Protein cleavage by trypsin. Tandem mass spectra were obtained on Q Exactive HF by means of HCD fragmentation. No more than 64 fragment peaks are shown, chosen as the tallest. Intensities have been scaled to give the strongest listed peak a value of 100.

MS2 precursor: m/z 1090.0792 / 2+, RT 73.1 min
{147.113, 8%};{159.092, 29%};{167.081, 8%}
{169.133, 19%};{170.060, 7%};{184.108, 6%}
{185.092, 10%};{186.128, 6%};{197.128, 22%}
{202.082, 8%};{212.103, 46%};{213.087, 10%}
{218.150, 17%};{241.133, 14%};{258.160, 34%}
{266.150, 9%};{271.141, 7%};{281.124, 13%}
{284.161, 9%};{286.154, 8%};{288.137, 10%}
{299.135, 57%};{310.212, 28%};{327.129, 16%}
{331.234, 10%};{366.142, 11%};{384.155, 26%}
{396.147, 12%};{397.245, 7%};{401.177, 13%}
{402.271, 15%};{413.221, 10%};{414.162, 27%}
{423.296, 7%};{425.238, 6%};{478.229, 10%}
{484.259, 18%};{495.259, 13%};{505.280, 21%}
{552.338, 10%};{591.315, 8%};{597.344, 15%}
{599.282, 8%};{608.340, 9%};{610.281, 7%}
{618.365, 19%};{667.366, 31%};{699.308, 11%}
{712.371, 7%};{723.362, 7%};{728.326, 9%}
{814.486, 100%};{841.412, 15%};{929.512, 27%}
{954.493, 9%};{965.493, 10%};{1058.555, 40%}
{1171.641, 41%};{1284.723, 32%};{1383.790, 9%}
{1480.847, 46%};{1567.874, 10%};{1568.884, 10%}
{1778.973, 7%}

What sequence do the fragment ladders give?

The precursor ion (m/z 1090.0792, charge 2+) has a neutral mass of 2178.144 Da.

y ions in order from the C-terminus, measured from water plus a proton (19.018):
y1 147.113: +128.095 = K
y2 218.150: +71.037 = A
y3 331.234: +113.084 = L/I
y4 402.271: +71.037 = A
y5 505.280: +103.009 = C
y6 618.365: +113.085 = L/I
y8 814.486: +196.121 = a mass that would fit P + V
y9 929.512: +115.026 = D
y10 1058.555: +129.043 = E
y11 1171.641: +113.086 = L/I
y12 1284.723: +113.082 = L/I
y13 1383.790: +99.067 = V
y14 1480.847: +97.057 = P
y15 1567.874: +87.027 = S
y17 1778.973: +211.099 = a mass that would fit N + P
Delta (MH+ - last y): 400.18 = a stretch that the mass alone does not identify

From the N-terminus, the b series, with one proton (1.007) as its origin:
b2 286.154: +285.147 = a mass that would fit E + R, or V + W
b? 699.308: +413.154 = a stretch that the mass alone does not identify

Across the two ladders, b 286.154 to the complement of y 1778.973: 115.03 = D

So far the sequence reads {285.147}D{211.099}SPVLLED{196.121}LCALAK, with masses in place of the unread parts. L = Leu or Ile.

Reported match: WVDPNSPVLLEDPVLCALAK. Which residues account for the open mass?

Gap 285.147 -> WV (285.148)
Gap 211.099 -> PN (211.096)
Gap 196.121 -> PV (196.121)
Peptide mass: 2178.139 Da (calculated).

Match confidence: almost certain, 99%
Fragment assignments: y1 147.113 | immonium W 159.092 | internal SP-H2O 167.081 | internal PV-CO 169.133 | internal PN-CO 184.108 | internal SP 185.092 | internal PV 197.128 | internal NS 202.082 | internal PN 212.103 | internal DP 213.087 | y2 218.150 | a2 258.160 | internal SPV-H2O 266.150 | internal PNS-H2O 281.124 | internal SPV 284.161 | b2 286.154 | internal LCA 288.137 | internal PNS 299.135 | internal PVL 310.212 | internal DPN 327.129 | y3 331.234 | internal SPVL 397.245 | y4 402.271 | internal PVLC 413.221 | internal DPNS 414.162 | internal PVLL 423.296 | internal DPVL 425.238 | internal PVLCA 484.259 | internal PNSPV 495.259 | y5 505.280 | internal PVLLE 552.338 | internal PVLCAL 597.344 | internal PNSPVL 608.340 | y6 618.365 | internal PVLLED 667.366 | b6 699.308 | y8 814.486 | y9 929.512 | y10 1058.555 | y11 1171.641 | y12 1284.723 | y13 1383.790 | y14 1480.847 | y15 1567.874 | y15 M+1 1568.884 | y17 1778.973